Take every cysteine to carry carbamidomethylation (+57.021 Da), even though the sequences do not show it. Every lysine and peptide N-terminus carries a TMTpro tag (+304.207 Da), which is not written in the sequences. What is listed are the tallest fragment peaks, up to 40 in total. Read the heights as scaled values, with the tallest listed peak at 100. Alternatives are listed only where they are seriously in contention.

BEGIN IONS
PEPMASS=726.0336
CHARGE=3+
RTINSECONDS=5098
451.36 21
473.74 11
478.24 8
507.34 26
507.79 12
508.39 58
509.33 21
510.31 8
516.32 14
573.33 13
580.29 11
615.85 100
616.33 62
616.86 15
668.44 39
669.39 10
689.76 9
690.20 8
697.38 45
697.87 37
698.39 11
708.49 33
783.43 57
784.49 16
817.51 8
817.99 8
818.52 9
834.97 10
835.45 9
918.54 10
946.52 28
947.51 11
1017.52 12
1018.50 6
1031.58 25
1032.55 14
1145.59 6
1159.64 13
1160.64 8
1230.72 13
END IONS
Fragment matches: y1 = 451.36 | y2 = 508.39 | y3 = 668.44 | y4 = 783.43 | y5 = 946.52 | y5^2 = 473.74 | y6 = 1017.52 | y7 = 1145.59 | y7^2 = 573.33 | b4 = 817.51 | b5 = 918.54 | b6 = 1031.58 | b6^2 = 516.32 | b7 = 1159.64 | b7^2 = 580.29 | b8 = 1230.72 | b8^2 = 615.85 | b9^2 = 697.38 | b11^2 = 834.97 | b6-H2O^2 = 507.34 | y3 M+1 = 669.39 | y4 M+1 = 784.49 | y5 M+1 = 947.51 | y6 M+1 = 1018.50 | b6 M+1 = 1032.55 | b7 M+1 = 1160.64
Shortlist:
1. DYSFTIQAYDCGK	confident, 99%
PTMs: only the fixed ones | Formula: C85[13C]14H148N18[15N]4O30S | Calculated monoisotopic mass: 2175.0804 Da | Error: -0.6 ppm | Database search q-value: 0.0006 | Measured neutral mass: 2175.079 Da | Order taken from the database: D1-F4

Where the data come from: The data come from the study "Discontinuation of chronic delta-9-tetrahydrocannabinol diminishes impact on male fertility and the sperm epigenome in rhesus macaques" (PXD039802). The analysed material came from Macaca mulatta. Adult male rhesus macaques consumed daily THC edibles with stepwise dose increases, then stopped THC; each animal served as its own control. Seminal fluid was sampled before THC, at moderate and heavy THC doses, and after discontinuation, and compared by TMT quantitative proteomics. Sample conditions: run type: fraction series; material: seminal fluid; mixed conditions: pre-THC, moderate THC, heavy THC and post-discontinuation samples plus pooled reference. The digesting enzyme was trypsin. The mass spectrometer used for acquisition was Orbitrap Fusion. The fragment scans are low resolution (about ±0.5 m/z).